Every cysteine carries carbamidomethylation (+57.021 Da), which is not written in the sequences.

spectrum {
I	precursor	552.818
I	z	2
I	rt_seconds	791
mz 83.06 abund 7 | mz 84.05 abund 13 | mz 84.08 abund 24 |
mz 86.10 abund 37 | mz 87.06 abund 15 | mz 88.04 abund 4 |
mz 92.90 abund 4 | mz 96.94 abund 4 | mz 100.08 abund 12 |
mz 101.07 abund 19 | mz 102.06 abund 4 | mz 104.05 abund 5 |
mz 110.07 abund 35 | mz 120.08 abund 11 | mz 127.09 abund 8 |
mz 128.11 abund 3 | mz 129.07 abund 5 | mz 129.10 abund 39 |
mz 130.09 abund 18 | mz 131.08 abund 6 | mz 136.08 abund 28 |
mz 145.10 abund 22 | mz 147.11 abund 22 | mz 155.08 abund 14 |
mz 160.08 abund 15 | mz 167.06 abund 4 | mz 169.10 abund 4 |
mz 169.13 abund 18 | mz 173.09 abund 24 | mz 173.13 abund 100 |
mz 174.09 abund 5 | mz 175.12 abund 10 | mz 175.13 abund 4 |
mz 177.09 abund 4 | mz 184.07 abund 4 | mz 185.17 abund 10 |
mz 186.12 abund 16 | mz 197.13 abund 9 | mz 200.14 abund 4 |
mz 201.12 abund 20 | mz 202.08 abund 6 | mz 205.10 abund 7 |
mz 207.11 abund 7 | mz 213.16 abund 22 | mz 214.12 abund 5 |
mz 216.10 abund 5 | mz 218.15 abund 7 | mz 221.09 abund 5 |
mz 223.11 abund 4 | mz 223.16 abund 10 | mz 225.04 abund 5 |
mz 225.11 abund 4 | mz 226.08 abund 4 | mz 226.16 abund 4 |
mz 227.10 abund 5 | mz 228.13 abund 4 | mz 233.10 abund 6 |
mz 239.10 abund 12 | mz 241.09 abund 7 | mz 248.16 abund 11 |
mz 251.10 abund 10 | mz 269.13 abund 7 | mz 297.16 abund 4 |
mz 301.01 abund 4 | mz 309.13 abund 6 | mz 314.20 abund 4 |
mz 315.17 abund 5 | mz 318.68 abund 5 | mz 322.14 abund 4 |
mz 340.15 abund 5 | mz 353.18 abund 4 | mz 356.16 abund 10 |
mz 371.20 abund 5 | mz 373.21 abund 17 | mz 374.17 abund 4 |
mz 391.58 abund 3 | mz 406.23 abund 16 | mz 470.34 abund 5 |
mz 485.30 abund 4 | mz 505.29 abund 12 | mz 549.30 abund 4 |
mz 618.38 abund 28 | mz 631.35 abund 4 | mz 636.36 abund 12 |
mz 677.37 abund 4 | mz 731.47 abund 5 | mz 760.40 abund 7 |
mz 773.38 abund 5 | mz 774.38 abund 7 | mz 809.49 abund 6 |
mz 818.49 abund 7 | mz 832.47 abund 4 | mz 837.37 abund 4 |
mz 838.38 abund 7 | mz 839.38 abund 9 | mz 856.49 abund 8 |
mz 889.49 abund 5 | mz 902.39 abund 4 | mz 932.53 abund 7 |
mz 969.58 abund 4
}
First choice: ATNSIIVSATK (99%)
Chemical formula: C47H85N13O17 | Calculated monoisotopic mass: 1103.6186 Da | Explained intensity: 32% | Protein: Putative general secretion pathway protein D (NITMOv2_4575, A0A0K2GJ26) | Protein positions: 229-239 | Taxon: Nitrospira moscoviensis | Neutral mass: 1103.621 Da
Labelled peaks: 129.10 = y1-H2O | 86.10 = L/I immonium | 618.38 = y6 | 173.09 = b2 | 84.08 = K-NH3 immonium | 145.10 = a2 | 147.11 = y1 | 130.09 = y1-NH3 | 406.23 = y4 | 87.06 = N immonium | 155.08 = b2-H2O | 505.29 = y5 | 248.16 = y2 | 356.16 = b4-H2O | 818.49 = y8 | 269.13 = b3-H2O | 932.53 = y9 | 731.47 = y7 | 315.17 = NSI internal | 374.17 = b4 | 297.16 = NSI-H2O internal

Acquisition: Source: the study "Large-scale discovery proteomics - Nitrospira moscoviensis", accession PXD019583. Sampled organism(s): Nitrospira moscoviensis. Recorded for this sample: strain: M-1; genome: NZ_CP011801.1; material: cells; medium: NOB mineral salts medium with nitrite; setting: membrane bioreactor, steady state; extract: membrane protein fraction (DDM solubilised). Enzyme: trypsin. Acquisition instrument: Q Exactive.